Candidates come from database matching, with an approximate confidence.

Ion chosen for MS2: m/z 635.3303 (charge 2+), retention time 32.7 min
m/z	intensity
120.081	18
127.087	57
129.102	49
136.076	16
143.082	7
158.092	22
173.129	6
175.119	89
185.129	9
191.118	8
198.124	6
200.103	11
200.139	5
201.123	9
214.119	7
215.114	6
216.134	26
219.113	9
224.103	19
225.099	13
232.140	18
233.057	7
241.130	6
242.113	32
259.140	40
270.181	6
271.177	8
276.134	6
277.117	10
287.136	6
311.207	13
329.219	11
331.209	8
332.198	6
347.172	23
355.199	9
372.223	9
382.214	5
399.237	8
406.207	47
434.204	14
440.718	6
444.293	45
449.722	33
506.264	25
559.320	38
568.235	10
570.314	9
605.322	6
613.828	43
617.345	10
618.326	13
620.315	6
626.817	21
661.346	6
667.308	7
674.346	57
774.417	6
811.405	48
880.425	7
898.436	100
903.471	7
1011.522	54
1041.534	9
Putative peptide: SK(+43.01)LSHDDLVGR (70%); alternatively (+43.01)-SKLSHDDLVGR (20%)
Positional isomers that this scan does not fully resolve.
From protein: Glucose-6-phosphate 1-dehydrogenase (PTSG_02253, F2U1N2) | Protein positions: 67-77 | Organism: Salpingoeca rosetta
Annotation, assuming the first: {"y1": 175.119, "y2": 232.140, "y3": 331.209, "y4": 444.293, "y5": 559.320, "y6": 674.346, "y7": 811.405, "y7^2+": 406.207, "y8": 898.436, "y8^2+": 449.722, "y9": 1011.522, "y9^2+": 506.264, "b2": 259.140, "b3": 372.223, "y1-NH3": 158.092, "y2-NH3": 215.114, "y8-H2O": 880.425, "y8-H2O^2+": 440.718, "b2-H2O": 241.130, "b2-NH3": 242.113, "b3-NH3": 355.199, "b6-H2O^2+": 347.172, "precursor-NH3^2+": 626.817, "int. LS-CO": 173.129, "int. LS": 201.123, "int. SH": 225.099, "int. LVG": 270.181}

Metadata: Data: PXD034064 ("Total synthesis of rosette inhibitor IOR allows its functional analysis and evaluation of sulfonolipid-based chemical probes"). Protease: trypsin.